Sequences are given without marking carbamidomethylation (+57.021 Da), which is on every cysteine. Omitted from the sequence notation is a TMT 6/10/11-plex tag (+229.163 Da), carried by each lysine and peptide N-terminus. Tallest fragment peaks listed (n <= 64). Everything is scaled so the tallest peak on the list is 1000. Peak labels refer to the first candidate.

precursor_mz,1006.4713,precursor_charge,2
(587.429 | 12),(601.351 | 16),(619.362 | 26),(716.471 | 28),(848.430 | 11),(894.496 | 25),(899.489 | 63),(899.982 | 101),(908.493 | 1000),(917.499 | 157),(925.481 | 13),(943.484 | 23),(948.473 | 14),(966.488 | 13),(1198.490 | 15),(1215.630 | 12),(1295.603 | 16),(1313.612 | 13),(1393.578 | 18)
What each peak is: 619.362 (y3) | 848.430 (y5) | 587.429 (b1) | 716.471 (b2) | 1393.578 (b7) | 601.351 (y3-H2O) | 1198.490 (y8-H3PO4) | 1295.603 (b7-H3PO4)
Best candidate: KES[+79.9663]NS[+79.9663]NDENK
ID confidence: fairly confident, 90%
Modified residues: phosphorylation on S3 and phosphorylation on S5
Mass error: +0.6 ppm
Backbone bonds with an ion: 4 of 9
Protein's organism: Plasmodium falciparum
Observed mass: 2010.928 Da

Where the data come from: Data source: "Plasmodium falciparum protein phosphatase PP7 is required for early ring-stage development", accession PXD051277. The analysed material came from Plasmodium falciparum 3D7. Sample conditions: strain: 3D7 DiCre PP7-HA:loxP; material: schizonts (saponin-lysed parasite pellet); medium: RPMI 1640 with Albumax II in human erythrocytes; extract: SMOAC phosphopeptide enrichment, basic reversed-phase fractionation; tmt channels: vehicle (DMSO) vs rapamycin-induced PP7 disruption, 5 each; fraction: fraction 4. Cleavage enzyme: trypsin. Setup: Orbitrap Eclipse, CID.